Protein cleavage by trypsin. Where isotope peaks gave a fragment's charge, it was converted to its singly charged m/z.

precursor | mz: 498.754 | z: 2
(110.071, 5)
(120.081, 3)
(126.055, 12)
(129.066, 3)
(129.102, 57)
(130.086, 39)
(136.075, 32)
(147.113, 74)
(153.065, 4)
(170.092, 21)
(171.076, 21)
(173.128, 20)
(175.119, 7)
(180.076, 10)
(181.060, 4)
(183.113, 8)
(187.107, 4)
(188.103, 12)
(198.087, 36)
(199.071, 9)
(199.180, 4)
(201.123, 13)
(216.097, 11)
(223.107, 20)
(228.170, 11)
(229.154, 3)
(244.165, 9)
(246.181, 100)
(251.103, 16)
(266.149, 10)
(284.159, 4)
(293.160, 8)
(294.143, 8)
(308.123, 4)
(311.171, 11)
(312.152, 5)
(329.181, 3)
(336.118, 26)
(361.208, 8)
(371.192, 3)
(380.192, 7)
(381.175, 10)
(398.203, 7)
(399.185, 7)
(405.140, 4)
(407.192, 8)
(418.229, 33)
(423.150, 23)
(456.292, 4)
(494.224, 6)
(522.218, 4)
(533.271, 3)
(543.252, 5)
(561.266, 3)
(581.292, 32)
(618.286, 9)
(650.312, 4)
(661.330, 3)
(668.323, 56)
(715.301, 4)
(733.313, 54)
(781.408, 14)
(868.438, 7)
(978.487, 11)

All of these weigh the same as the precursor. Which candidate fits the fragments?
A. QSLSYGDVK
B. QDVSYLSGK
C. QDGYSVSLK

A; QSLSYGDVK.

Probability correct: 99%
What each peak is:
147.11: y1 +K
246.18: y2 +V
361.21: y3 +D
418.23: y4 +G
581.29: y5 +Y
668.32: y6 +S
781.41: y7 +L
868.44: y8 +S
216.10: b2 +QS
329.18: b3 +L
129.10: y1-H2O
130.09: y1-NH3
228.17: y2-H2O
229.15: y2-NH3
650.31: y6-H2O
198.09: b2-H2O
199.07: b2-NH3
311.17: b3-H2O
312.15: b3-NH3
398.20: b4-H2O
399.19: b4-NH3
561.27: b5-H2O
618.29: b6-H2O
733.31: b7-H2O
188.10: a2
173.13: internal SL-CO
183.11: internal SL-H2O
201.12: internal SL
223.11: internal SY-CO
251.10: internal SY
308.12: internal SYG
336.12: internal YGD
423.15: internal SYGD
136.08: imm Y